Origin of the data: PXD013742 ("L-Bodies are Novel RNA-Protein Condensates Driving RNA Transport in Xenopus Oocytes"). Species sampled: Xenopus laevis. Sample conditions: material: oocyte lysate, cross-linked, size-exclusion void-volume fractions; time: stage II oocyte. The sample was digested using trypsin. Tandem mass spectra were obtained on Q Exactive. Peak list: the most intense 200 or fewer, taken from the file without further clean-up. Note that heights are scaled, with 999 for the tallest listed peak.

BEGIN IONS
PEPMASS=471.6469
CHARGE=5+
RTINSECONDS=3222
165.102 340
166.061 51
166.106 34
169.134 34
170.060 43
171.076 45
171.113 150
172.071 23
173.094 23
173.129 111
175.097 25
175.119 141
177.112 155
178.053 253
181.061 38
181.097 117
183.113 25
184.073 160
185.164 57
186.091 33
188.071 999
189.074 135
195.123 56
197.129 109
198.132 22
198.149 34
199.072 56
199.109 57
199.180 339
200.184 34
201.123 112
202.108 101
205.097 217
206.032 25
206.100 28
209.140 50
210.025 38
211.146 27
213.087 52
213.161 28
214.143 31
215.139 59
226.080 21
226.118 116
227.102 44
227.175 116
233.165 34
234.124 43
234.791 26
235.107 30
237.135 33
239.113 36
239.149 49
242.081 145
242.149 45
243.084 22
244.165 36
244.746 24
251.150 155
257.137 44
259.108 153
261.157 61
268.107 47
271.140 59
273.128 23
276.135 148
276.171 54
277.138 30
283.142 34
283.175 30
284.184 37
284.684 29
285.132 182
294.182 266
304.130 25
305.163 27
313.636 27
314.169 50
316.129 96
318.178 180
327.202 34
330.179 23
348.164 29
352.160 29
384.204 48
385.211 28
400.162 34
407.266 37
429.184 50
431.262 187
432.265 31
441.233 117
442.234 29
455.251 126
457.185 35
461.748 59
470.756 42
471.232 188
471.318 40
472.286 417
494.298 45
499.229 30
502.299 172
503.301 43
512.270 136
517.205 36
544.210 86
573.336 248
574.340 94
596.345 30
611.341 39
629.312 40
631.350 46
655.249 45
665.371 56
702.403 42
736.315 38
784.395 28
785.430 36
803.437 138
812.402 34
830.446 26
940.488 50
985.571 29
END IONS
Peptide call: FQSGDFHVINGVLHTAHSLFK - 90%
Chemical formula: C109H160N30O29
Intensity explained: 12%
Backbone bonds with an ion: 9 of 20
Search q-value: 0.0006
Neutral mass: 2353.198 Da
Stretches of unproven order: S3-L13, F20-K21
Marked peaks: 259.108 -> b2-NH3, 276.135 -> b2, 276.171 -> y2-H2O, 277.138 -> b2 13C, 294.182 -> y2, 314.169 -> y8+++, 407.266 -> y3, 442.234 -> y20^5, 461.748 -> y8-H2O++, 494.298 -> y4, 517.205 -> b5-H2O, 596.345 -> y11-H2O++, 631.350 -> y5, 702.403 -> y6, 785.430 -> y7-H2O, 803.437 -> y7, 940.488 -> y8